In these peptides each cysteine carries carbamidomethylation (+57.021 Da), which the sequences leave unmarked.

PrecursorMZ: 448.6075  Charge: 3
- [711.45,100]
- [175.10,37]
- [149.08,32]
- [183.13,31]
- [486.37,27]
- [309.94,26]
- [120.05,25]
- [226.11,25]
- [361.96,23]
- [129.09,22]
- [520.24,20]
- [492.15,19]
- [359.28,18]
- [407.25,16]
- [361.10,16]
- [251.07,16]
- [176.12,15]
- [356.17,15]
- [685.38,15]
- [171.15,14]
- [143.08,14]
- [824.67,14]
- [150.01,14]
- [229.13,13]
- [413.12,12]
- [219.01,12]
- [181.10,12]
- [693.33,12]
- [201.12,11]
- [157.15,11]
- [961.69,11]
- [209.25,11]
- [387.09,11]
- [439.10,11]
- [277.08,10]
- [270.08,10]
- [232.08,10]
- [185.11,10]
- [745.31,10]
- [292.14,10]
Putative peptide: LPTAHLPQVLVR
Probability: 0.99
Mods: none | Molecular formula: C62H106N18O15 | Explained intensity: 38% | Backbone bonds with an ion: 5 of 11 | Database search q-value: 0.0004 | Protein: AMP-dependent synthetase/ligase domain-containing protein (AB1Y20_005459, A0AB34J6A4) | Position in protein: 467-478 | Neutral mass: 1342.801 Da | Order taken from the database: L1-A4, P7-Q8, V9-V11
Assigned peaks:
- [711.45,100] y6
- [175.10,37] y1
- [149.08,32] unassigned
- [183.13,31] a2
- [486.37,27] y4
- [309.94,26] unassigned
- [120.05,25] unassigned
- [226.11,25] unassigned
- [361.96,23] unassigned
- [129.09,22] unassigned
- [520.24,20] b5
- [492.15,19] unassigned
- [359.28,18] unassigned
- [407.25,16] unassigned
- [361.10,16] unassigned
- [251.07,16] unassigned
- [176.12,15] unassigned
- [356.17,15] y6^2+
- [685.38,15] unassigned
- [171.15,14] unassigned
- [143.08,14] unassigned
- [824.67,14] y7
- [150.01,14] unassigned
- [229.13,13] unassigned
- [413.12,12] y7^2+
- [219.01,12] unassigned
- [181.10,12] unassigned
- [693.33,12] unassigned
- [201.12,11] unassigned
- [157.15,11] y1-H2O
- [961.69,11] y8
- [209.25,11] unassigned
- [387.09,11] unassigned
- [439.10,11] unassigned
- [277.08,10] unassigned
- [270.08,10] unassigned
- [232.08,10] unassigned
- [185.11,10] unassigned
- [745.31,10] unassigned
- [292.14,10] unassigned

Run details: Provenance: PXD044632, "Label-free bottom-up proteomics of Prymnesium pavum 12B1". This one is from Prymnesium parvum. Experimental condition: strain: 12B1; material: lyophilized cell pellet; extract: tryptic peptides (urea/SDS lysate). The proteins underwent trypsin digestion. Recorded with HCD fragmentation (instrument: Orbitrap Fusion). Low-resolution MS/MS; allow 0.5 m/z on fragment masses.